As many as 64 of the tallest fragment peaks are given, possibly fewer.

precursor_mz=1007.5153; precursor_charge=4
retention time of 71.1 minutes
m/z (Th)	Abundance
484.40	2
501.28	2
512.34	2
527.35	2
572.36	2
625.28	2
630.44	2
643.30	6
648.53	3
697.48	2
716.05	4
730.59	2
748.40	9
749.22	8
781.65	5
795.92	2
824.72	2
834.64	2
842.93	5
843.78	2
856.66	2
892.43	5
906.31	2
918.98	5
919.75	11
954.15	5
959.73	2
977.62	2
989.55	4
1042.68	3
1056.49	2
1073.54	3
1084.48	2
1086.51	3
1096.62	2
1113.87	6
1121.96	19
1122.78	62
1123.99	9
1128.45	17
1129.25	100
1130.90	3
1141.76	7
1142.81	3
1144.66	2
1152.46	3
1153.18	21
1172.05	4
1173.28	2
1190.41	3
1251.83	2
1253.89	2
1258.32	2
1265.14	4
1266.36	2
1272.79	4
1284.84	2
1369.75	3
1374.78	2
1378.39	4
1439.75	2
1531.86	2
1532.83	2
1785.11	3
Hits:
#1 LTDELAPPKPPLPEGEVPPPRPPPPEEKDEEFPEQK via the M+1 peak [fair, 65%]
#2 LTDELAPPKPPLPEGEVPPPR[Deamidated]PPPPEEKDEEFPEQK [speculative, 10%]
A deamidated peptide is hard to tell from a heavier isotope of the unmodified one.
Observed mass: 4026.032 Da (M+1 peak)
Fragment assignments (best match): y19++ = 1121.96, y30+++ = 1128.45, y19+++ = 748.40, b11-H2O = 1141.76, b6 = 643.30, b16++ = 842.93, y24+++ = 918.98, b17++ = 892.43, y20+++ = 781.65, b12 = 1272.79, b19++ = 989.55, y18++ = 1073.54, b11-H2O iso1 = 1142.81, y5 = 648.53, y31+++ = 1152.46, b13 = 1369.75, y7 = 906.31, b6-H2O = 625.28

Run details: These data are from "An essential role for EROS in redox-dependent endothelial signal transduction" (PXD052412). organism=Homo sapiens. Conditions of this sample: strain: HUVEC; material: cells. Peptides were produced with trypsin as the protease. Instrument: LTQ Orbitrap Elite; fragmentation: CID. Low-resolution MS/MS; allow 0.5 m/z on fragment masses.